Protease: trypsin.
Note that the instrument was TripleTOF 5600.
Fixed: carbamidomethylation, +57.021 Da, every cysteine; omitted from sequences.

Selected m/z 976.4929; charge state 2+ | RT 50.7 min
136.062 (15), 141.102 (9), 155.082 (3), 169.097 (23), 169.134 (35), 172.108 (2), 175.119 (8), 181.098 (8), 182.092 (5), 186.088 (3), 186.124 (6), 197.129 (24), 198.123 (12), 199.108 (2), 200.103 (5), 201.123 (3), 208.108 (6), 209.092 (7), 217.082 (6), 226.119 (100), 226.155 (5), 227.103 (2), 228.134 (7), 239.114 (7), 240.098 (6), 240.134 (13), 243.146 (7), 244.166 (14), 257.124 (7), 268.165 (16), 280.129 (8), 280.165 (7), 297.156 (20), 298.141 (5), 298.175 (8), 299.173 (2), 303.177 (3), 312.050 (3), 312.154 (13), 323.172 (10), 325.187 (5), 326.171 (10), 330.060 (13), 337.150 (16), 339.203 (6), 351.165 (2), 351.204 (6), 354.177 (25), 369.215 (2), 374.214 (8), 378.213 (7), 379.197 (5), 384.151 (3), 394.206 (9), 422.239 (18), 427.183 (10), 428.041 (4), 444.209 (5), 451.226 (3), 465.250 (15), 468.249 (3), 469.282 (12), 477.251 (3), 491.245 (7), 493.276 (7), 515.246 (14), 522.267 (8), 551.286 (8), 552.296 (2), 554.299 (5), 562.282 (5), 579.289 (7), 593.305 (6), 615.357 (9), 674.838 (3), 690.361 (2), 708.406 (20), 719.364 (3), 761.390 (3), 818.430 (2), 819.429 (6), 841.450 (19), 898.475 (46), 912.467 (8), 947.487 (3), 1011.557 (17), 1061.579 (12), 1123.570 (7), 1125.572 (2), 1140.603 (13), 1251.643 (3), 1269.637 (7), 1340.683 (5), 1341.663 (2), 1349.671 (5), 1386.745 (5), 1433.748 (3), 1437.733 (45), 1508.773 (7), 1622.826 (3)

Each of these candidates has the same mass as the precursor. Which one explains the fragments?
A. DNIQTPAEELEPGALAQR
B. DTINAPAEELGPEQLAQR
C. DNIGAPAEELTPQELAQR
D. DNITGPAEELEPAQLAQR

Answer: B (DTINAPAEELGPEQLAQR). Matched ions (b and y): 5 for A, 17 for B, 4 for C and 6 for D.

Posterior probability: 99%
Fragment annotation: y8 (898.475); y13 (1437.733); internal NAPA (354.177); y7 (841.450); y9 (1011.557); internal LGP (268.165); b5 (515.246); b3-H2O (312.154); y10 (1140.603); internal APA (240.134); b4-NH3 (427.183); y5 (615.357); internal PAE-H2O (280.129); y3 (374.214); y1 (175.119); y11 (1269.637); y10-NH3 (1123.570); y14 (1508.773); b2 (217.082); y12 (1340.683); internal PAE (298.141); b4 (444.209); internal PEQL (468.249); y15 (1622.826); y11-H2O (1251.643); y13²⁺ (719.364); y2 (303.177); internal INA (299.173)